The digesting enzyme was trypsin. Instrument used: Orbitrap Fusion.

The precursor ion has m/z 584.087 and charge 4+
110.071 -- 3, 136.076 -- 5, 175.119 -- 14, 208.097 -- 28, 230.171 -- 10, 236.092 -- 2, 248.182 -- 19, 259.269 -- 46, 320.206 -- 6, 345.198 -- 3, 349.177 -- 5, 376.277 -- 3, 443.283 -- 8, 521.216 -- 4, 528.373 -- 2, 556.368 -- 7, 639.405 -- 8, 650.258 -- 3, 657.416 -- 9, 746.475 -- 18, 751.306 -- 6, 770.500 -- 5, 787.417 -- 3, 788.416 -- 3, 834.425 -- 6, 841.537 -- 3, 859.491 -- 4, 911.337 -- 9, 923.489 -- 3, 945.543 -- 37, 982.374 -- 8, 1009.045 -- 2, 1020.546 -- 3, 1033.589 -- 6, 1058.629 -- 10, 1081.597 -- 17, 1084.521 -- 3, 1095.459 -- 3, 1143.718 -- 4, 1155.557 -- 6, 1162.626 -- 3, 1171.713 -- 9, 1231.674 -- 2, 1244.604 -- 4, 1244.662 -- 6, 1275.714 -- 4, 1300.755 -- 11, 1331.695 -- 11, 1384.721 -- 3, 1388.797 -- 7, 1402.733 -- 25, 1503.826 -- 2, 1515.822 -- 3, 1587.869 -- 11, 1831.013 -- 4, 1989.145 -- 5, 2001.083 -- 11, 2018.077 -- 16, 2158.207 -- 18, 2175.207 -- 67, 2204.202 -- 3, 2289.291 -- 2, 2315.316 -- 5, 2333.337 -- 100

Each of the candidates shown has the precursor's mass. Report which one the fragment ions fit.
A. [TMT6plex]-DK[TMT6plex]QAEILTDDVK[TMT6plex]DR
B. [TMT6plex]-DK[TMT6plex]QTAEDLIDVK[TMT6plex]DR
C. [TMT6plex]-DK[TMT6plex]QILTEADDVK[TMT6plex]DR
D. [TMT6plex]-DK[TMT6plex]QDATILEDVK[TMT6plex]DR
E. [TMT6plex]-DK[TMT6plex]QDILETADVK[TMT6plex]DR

Option E. Series b and y, matched ions: 6 for A, 6 for B, 6 for C, 8 for D and 14 for E.

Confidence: 99%
Marked peaks: 175.119 (y1+), 230.171 (whole tag), 345.198 (b1+), 746.475 (y4+), 945.543 (b4+), 1033.589 (y7+), 1058.629 (b5+), 1143.718 (a6+), 1162.626 (y8+), 1171.713 (b6+), 1275.714 (y9+), 1300.755 (b7+), 1388.797 (y10+), 1503.826 (y11+), 1587.869 (b10+), 1989.145 (y13+), 2333.337 (precursor+)
Likely interfering peptide: [TMT6plex]-VNITLAC[Carbamidomethyl]TEC[Carbamidomethyl]GER, 3+, precursor 584.63. Ions: 443.283 (b2+), 521.216 (y4+), 556.368 (b3+), 650.258 (y5+), 657.416 (b4+), 751.306 (y6+), 770.500 (b5+), 841.537 (b6+), 911.337 (y7+), 982.374 (y8+), 1095.459 (y9+)